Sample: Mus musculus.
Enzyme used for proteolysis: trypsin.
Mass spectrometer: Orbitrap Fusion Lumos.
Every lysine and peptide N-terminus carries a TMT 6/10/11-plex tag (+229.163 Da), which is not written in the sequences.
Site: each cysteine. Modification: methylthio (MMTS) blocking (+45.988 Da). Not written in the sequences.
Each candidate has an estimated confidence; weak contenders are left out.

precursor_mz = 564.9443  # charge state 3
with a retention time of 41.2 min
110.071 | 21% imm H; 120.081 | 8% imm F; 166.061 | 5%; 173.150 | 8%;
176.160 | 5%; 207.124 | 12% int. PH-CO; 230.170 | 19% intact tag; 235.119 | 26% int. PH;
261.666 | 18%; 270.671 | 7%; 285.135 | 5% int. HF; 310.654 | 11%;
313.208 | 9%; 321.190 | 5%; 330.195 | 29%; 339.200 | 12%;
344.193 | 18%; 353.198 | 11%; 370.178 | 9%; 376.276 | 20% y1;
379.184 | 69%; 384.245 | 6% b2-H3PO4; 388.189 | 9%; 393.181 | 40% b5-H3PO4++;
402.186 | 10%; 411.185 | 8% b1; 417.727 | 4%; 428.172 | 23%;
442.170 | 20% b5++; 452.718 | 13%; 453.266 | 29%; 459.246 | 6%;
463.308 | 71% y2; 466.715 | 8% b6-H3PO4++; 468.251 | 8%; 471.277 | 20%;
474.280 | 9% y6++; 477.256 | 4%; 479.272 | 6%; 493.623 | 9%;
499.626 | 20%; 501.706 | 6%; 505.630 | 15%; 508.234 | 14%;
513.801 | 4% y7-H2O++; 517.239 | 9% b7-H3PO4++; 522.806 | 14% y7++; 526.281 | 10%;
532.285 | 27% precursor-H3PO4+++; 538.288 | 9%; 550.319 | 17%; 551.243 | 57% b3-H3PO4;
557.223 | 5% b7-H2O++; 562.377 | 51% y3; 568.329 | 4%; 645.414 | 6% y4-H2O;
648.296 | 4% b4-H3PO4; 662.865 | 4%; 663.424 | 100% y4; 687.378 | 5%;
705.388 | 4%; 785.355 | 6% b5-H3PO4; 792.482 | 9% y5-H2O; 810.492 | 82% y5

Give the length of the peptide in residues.
The peptide is 10 residues long.

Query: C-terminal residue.
Lysine, written K.

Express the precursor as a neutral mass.
The calculation (m/z − 1.00728) × 3 returns 1691.811 Da.

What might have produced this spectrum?
T(+79.97)AS(+79.97)PHFTVSK - confident, 99%

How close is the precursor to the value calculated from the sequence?
We calculate m/z 564.9436, so the error is +1.2 ppm.